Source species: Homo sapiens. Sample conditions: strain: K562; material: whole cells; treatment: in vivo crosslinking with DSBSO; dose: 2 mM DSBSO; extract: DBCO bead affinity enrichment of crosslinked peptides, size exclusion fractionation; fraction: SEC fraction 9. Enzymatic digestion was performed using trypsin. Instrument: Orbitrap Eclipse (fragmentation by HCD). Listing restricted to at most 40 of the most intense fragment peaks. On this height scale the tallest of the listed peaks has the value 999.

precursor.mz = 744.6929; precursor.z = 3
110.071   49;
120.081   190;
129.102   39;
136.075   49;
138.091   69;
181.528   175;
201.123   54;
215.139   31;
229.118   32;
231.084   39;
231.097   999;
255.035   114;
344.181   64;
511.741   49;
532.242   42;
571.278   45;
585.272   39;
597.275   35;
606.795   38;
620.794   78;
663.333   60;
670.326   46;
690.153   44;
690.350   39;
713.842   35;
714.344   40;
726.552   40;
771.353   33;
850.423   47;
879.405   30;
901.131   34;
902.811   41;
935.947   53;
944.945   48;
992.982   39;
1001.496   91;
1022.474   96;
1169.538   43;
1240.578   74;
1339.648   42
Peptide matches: {"SQIHMPGVGDFAVSDISFLPD": "99%"}
Modified residues: none | Elemental formula: C100H150N24O32S | Precursor error: +0.0 ppm | Share of listed intensity explained: 71% | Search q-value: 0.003 | Protein: Ribosome biogenesis protein BMS1 homolog (BMS1, Q14692) | Cleavage: one end was not made by the enzyme
Peak annotations:
H immonium 110.071
F immonium 120.081
internal IS 201.123
internal DI 229.118
y2 231.097
y3 344.181
b10^2 511.741
b11^2 585.272
b5 597.275
b12^2 620.794
b13^2 670.326
b14^2 713.842
b14^2 isotope 714.344
b15^2 771.353
b8 850.423
b18-18^2 935.947
b18^2 944.945
b19-17^2 992.982
b19^2 1001.496
b10 1022.474
b11 1169.538
b12 1240.578
b13 1339.648